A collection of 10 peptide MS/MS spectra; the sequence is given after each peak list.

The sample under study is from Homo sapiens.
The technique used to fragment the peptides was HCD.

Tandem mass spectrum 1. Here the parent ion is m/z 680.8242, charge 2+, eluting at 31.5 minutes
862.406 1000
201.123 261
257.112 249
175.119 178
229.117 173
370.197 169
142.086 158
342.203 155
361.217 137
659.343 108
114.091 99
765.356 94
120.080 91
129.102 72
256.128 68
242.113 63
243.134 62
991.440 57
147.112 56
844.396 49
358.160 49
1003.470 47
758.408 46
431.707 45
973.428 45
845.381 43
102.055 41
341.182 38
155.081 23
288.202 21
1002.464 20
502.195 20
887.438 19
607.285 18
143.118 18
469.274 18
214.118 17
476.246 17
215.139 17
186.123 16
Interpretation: [Acetyl]-VDLEPGTMDSVR (0.99)
Share of listed intensity explained: 75%
Bond coverage: 9 of 11
Ion assignments:
175.119	y1
361.217	y3
476.246	y4
607.285	y5
765.356	y7
862.406	y8
431.707	y8(2+)
991.440	y9
142.086	b1
257.112	b2
370.197	b3
844.396	y8-18
845.381	y8-17
114.091	a1
229.117	a2
342.203	a3
155.081	internal PG
215.139	internal LE-28
243.134	internal LE
256.128	internal PGT
358.160	internal DLE
502.195	internal PGTMD
102.055	E immonium

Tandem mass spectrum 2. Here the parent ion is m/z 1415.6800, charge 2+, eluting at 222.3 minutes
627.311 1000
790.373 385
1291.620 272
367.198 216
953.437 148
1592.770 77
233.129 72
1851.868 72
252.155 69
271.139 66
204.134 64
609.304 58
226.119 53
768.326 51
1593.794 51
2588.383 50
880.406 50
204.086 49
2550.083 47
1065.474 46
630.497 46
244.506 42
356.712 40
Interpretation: VGNVEYFGLGNSPGFPLQYYPYYGK with an M+1 precursor (0.90)
Share of listed intensity explained: 74%
Bond coverage: 8 of 24
Ion assignments:
204.134	y2
367.198	y3
627.311	y5
790.373	y6
953.437	y7
1291.620	y10
1592.770	y13
271.139	b3

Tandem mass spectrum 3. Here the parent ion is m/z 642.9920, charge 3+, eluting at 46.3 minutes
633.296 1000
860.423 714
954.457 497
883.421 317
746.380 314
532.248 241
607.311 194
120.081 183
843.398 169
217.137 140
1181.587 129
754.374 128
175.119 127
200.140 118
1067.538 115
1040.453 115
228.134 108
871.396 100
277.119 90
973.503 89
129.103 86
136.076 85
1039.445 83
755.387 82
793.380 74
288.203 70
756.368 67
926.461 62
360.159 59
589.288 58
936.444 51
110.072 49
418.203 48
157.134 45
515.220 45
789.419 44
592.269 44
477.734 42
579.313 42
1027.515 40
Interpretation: KYSEVFEAINITNNER (0.99)
Share of listed intensity explained: 83%
Bond coverage: 10 of 15
Ion assignments:
175.119	y1
418.203	y3
532.248	y4
633.296	y5
746.380	y6
860.423	y7
973.503	y8
607.311	b5
754.374	b6
883.421	b7
954.457	b8
477.734	b8(2+)
1067.538	b9
1181.587	b10
755.387	b13(2+)
515.220	y4-17
843.398	y7-17
1027.515	y9-17
936.444	b8-18
579.313	a5
926.461	a8
200.140	internal IN-28
228.134	internal IN
277.119	internal FE
120.081	F immonium
136.076	Y immonium

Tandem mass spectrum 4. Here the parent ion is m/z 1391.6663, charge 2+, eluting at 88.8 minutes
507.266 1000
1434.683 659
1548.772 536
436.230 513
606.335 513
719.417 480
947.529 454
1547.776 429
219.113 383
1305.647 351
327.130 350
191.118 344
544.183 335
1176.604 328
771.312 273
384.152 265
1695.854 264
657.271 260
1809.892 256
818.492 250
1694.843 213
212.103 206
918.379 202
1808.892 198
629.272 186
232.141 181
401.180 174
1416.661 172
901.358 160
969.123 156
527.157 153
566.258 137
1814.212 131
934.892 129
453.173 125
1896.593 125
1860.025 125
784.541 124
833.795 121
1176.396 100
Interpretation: AFVPNDGC[Carbamidomethyl]LNFIEENDEVLVAGFGR (0.99)
Share of listed intensity explained: 79%
Bond coverage: 14 of 24
Ion assignments:
232.141	y2
436.230	y4
507.266	y5
606.335	y6
719.417	y7
818.492	y8
947.529	y9
1176.604	y11
1305.647	y12
1434.683	y13
1547.776	y14
1694.843	y15
1808.892	y16
219.113	b2
1416.661	y13-18
191.118	a2
212.103	internal PN
327.130	internal PND
384.152	internal PNDG
544.183	internal PNDGC[Carbamidomethyl]
657.271	internal PNDGC[Carbamidomethyl]L
1548.772	y14 isotope
1695.854	y15 isotope
1809.892	y16 isotope

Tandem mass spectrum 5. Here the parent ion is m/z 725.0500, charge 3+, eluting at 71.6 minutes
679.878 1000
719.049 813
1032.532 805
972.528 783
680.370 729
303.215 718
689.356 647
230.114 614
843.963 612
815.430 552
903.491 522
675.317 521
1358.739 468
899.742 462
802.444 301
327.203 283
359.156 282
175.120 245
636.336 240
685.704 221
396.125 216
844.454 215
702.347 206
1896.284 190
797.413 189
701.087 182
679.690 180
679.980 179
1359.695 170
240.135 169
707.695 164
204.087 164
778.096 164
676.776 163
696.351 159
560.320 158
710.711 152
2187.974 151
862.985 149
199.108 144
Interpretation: TQEKNTLPTKETIEQEKR (0.90)
Share of listed intensity explained: 65%
Bond coverage: 12 of 17
Ion assignments:
175.120	y1
303.215	y2
560.320	y4
689.356	y5
802.444	y6
903.491	y7
1032.532	y8
1358.739	y11
679.878	y11(2+)
843.963	y14(2+)
972.528	y16(2+)
230.114	b2
359.156	b3
702.347	b6
815.430	b7
797.413	b7-18
719.049	p-18(3+)
199.108	internal PT
327.203	internal PTK

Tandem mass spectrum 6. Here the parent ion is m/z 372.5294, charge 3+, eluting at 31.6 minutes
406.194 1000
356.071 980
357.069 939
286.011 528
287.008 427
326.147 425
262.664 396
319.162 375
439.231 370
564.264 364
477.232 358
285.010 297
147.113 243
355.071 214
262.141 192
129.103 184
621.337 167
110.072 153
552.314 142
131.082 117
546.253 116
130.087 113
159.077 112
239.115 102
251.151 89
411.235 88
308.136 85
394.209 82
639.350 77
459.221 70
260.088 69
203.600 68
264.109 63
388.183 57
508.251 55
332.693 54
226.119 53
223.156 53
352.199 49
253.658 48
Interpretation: STHLLSASGDK (0.99)
Share of listed intensity explained: 56%
Bond coverage: 8 of 10
Ion assignments:
147.113	y1
262.141	y2
319.162	y3
406.194	y4
203.600	y4(2+)
477.232	y5
564.264	y6
326.147	b3
439.231	b4
552.314	b5
639.350	b6
129.103	y1-18
130.087	y1-17
388.183	y4-18
459.221	y5-18
546.253	y6-18
308.136	b3-18
621.337	b6-18
411.235	a4
131.082	internal SA-28
159.077	internal SA
223.156	internal HL-28
239.115	internal TH
251.151	internal HL
260.088	internal SGD
352.199	internal THL
110.072	H immonium

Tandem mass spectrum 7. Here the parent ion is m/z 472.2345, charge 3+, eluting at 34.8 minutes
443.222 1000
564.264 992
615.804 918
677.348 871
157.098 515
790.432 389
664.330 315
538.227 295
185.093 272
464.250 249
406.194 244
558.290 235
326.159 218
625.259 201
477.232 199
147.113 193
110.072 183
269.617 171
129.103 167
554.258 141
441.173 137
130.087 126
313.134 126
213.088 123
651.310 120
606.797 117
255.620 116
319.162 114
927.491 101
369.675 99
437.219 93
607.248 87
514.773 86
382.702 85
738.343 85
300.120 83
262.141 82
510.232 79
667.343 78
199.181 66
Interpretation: SPDSTHLLSASGDK (0.99)
Share of listed intensity explained: 89%
Bond coverage: 13 of 13
Ion assignments:
147.113	y1
262.141	y2
319.162	y3
406.194	y4
477.232	y5
564.264	y6
677.348	y7
790.432	y8
927.491	y9
464.250	y9(2+)
514.773	y10(2+)
558.290	y11(2+)
615.804	y12(2+)
664.330	y13(2+)
443.222	y13(3+)
185.093	b2
300.120	b3
625.259	b6
313.134	b6(2+)
738.343	b7
369.675	b7(2+)
129.103	y1-18
130.087	y1-17
606.797	y12-18(2+)
607.248	b6-18
157.098	a2
213.088	internal PD
441.173	internal DSTH
538.227	internal PDSTH
651.310	internal PDSTHL
110.072	H immonium

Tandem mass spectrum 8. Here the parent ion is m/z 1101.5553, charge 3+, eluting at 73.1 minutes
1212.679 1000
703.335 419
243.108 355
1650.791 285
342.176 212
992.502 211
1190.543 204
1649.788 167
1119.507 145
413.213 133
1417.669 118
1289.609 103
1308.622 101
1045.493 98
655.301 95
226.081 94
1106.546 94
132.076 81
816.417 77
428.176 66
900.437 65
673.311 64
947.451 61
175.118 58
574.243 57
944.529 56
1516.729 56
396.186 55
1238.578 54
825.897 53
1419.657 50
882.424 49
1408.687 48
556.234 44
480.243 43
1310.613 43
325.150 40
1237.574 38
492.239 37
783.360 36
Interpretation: [Carbamyl]-KGGC[Carbamidomethyl]KIKEIRESTGAQVQVAGDMLPNSTER (0.90)
Share of listed intensity explained: 27%
Bond coverage: 11 of 29
Ion assignments:
175.118	y1
492.239	y4
703.335	y6
816.417	y7
947.451	y8
1119.507	y10
1190.543	y11
1289.609	y12
1417.669	y13
1516.729	y14
1045.493	y20(2+)

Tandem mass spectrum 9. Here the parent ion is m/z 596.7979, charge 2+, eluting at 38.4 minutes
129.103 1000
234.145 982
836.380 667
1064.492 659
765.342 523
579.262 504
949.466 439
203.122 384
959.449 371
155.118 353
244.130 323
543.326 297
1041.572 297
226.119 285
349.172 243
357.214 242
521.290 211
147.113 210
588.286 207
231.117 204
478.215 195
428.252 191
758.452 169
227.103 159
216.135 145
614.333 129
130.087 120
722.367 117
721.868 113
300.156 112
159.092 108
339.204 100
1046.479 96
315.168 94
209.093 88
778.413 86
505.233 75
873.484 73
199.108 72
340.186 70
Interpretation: KDIAWTEDSK (0.99)
Share of listed intensity explained: 75%
Bond coverage: 9 of 9
Ion assignments:
147.113	y1
234.145	y2
349.172	y3
478.215	y4
579.262	y5
765.342	y6
836.380	y7
949.466	y8
1064.492	y9
244.130	b2
357.214	b3
428.252	b4
614.333	b5
959.449	b8
1046.479	b9
129.103	y1-18
130.087	y1-17
226.119	b2-18
227.103	b2-17
339.204	b3-18
340.186	b3-17
216.135	a2
588.286	p-17(2+)
300.156	internal DIA
159.092	W immonium

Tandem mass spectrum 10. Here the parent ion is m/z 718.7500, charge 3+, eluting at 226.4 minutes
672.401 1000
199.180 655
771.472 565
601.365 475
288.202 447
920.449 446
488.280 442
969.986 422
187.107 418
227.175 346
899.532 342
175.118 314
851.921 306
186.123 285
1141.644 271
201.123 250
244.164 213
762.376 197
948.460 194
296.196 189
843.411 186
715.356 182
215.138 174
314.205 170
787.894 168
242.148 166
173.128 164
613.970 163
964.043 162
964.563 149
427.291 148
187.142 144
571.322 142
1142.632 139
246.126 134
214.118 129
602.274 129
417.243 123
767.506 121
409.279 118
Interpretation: IISLLSGKEEAIQVAIAELR with an M+1 precursor (0.90)
Share of listed intensity explained: 63%
Bond coverage: 12 of 19
Ion assignments:
175.118	y1
288.202	y2
417.243	y3
488.280	y4
601.365	y5
672.401	y6
771.472	y7
899.532	y8
964.043	y18(2+)
227.175	b2
314.205	b3
427.291	b4
1141.644	b11
571.322	b11(2+)
296.196	b3-18
409.279	b4-18
199.180	a2
173.128	internal IS-28
186.123	internal GK
201.123	internal IS
242.148	internal IQ